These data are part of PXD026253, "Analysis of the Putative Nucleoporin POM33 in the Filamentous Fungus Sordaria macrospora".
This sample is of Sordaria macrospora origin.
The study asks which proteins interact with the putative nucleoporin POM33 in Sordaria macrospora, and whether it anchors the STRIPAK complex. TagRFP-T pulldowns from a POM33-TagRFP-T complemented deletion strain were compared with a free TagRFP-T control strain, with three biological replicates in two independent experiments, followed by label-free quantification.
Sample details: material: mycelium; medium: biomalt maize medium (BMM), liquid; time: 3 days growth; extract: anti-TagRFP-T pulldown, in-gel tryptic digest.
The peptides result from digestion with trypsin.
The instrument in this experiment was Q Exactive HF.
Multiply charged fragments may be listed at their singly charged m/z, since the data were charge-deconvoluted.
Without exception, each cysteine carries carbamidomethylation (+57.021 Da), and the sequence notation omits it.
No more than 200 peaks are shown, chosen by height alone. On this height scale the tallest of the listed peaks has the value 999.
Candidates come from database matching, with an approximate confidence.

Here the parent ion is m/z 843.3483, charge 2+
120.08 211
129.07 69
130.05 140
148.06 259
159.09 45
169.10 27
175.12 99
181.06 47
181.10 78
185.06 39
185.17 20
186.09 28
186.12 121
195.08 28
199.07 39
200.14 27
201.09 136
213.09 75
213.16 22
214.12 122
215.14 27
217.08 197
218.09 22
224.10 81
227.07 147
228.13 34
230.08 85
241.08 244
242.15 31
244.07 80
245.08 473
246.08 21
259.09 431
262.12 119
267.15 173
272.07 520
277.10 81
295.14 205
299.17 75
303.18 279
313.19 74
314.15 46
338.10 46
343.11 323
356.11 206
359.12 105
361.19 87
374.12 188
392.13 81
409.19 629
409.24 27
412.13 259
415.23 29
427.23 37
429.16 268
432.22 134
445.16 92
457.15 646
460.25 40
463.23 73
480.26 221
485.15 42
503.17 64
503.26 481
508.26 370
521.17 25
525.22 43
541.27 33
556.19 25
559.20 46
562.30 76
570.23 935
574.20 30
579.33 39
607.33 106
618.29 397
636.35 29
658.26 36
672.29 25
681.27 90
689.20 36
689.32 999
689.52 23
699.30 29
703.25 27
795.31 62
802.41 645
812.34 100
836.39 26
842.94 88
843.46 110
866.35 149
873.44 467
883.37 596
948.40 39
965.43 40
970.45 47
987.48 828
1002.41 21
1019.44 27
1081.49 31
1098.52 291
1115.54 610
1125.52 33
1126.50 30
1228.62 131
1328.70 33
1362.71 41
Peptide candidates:
1. FFNVVNDEAEEDEE [firm, 99%]
Modifications: none
Molecular formula: C72H100N16O31
Calculated mass: 1684.6740 Da
Mass error: +4.7 ppm
Source protein: 60S ribosomal protein L22 (SMACR_06549, A0A8S8ZXL2)
Protein positions: 113-126
Neutral mass: 1684.682 Da
Assigned peaks:
mz,ion
409.19,b3
259.09,y2-H2O
508.26,b4
148.06,y1
480.26,a4
120.08,F immonium
295.14,b2
374.12,y3-H2O
267.15,a2
130.05,y1-H2O
607.33,b5
277.10,y2
392.13,y3
948.40,b8-NH3
579.33,a5
1019.44,b9-NH3
703.25,y6-H2O
836.39,b7
521.17,y4